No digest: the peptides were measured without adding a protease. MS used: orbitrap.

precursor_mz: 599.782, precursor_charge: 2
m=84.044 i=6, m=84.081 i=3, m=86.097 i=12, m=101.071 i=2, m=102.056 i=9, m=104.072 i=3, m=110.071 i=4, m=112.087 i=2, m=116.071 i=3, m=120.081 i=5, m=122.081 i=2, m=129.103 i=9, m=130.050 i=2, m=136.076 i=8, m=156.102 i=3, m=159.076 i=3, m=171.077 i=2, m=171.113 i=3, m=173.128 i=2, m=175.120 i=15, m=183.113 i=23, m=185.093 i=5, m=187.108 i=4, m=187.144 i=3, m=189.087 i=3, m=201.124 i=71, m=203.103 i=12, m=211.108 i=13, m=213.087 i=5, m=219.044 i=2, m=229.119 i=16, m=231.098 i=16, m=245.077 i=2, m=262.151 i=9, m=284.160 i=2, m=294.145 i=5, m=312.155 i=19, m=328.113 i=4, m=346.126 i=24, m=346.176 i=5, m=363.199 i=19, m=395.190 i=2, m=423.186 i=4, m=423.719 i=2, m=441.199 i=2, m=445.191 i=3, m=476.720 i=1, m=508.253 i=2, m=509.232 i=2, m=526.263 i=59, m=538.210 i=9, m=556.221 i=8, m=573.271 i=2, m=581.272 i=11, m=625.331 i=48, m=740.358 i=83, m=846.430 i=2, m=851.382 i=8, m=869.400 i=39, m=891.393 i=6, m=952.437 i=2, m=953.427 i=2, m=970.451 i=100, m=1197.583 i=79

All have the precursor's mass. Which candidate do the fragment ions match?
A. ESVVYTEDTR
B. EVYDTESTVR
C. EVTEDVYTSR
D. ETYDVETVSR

Answer: C, EVTEDVYTSR. b and y ions matched in the spectrum: 1 for A, 3 for B, 9 for C and 3 for D.

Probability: 0.99
Fragment matches:
mz,ion
175.120,y1
262.151,y2
363.199,y3
526.263,y4
625.331,y5
740.358,y6
869.400,y7
970.451,y8
229.119,b2
346.176,y3-NH3
508.253,y4-H2O
509.232,y4-NH3
851.382,y7-H2O
952.437,y8-H2O
953.427,y8-NH3
476.720,y8-H2O++
211.108,b2-H2O
312.155,b3-H2O
441.199,b4-H2O
556.221,b5-H2O
102.056,a1
201.124,a2
171.077,internal TS-H2O
189.087,internal TS
203.103,internal TE-CO
213.087,internal TE-H2O
231.098,internal TE
245.077,internal ED
328.113,internal TED-H2O
346.126,internal TED
445.191,internal VTED
84.044,imm E-H2O
112.087,imm R-NH3
136.076,imm Y